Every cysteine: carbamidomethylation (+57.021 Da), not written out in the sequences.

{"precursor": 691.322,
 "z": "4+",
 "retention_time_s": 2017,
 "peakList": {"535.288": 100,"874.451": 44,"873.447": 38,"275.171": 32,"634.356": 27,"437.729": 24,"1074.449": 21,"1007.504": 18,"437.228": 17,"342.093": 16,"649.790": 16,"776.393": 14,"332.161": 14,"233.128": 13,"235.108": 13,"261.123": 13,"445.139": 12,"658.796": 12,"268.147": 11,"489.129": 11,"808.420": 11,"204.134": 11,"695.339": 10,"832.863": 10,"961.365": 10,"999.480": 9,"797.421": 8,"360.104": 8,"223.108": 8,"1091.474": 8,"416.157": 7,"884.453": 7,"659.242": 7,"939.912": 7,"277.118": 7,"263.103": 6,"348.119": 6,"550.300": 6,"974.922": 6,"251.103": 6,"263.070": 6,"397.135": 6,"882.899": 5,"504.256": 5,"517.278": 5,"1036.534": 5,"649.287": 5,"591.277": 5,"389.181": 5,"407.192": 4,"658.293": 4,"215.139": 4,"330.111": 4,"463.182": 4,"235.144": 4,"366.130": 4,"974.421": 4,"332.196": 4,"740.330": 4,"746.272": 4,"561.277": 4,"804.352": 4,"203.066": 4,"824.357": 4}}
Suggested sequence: YDHGGESTNLKFEEGVDSYVPYAGK [very high, 99%]
Explained intensity: 52% | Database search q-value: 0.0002 | Protein: IMP dehydrogenase (Cthe_0681, A3DD87) | Residues: 417-441 | Taxon: Acetivibrio thermocellus | Precursor neutral mass: 2761.259 Da | Residues whose order the peaks leave open: Y1-H3, G4-E6, T8-N9, K11-E14, P21-Y22, G24-K25
Fragment annotation: 203.066 (int(DS)); 204.134 (y2); 233.128 (int(PY-CO)); 235.108 (int(YA)); 251.103 (a2); 261.123 (int(PY)); 268.147 (y5^2+); 275.171 (y3); 277.118 (int(FE)); 332.161 (int(PYA)); 348.119 (int(DSY-H2O)); 366.130 (int(DSY)); 389.181 (int(PYAG)); 416.157 (b3); 463.182 (int(FEEG)); 535.288 (y5); 634.356 (y6); 659.242 (b6); 746.272 (b7); 797.421 (y7); 804.352 (b14^2+); 824.357 (b15-NH3^2+); 832.863 (b15^2+); 884.453 (y8); 939.912 (b17^2+); 961.365 (b9); 974.421 (b18-H2O^2+); 974.922 (b18-NH3^2+); 999.480 (y9); 1074.449 (b10)
Probably co-isolated: EDDM[+15.9949]PPELFDR, 2+, precursor 690.29. Ions: 360.104 (b3); 550.300 (y4); 776.393 (y6); 873.447 (y7)

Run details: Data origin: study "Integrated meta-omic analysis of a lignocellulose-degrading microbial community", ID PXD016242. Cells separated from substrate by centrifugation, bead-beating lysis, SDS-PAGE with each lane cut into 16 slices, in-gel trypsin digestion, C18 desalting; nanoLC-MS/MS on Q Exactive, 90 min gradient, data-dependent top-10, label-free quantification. Recorded for this sample: organism: SEM1b microbial consortium (Ruminiclostridium thermocellum, Coprothermobacter proteolyticus, Methanothermobacter thermautotrophicus and others); material: cells from culture; medium: spruce cellulose medium; time: 23 h. Peptides were produced with trypsin as the protease. The instrument in this experiment was Q Exactive; ions were fragmented by HCD.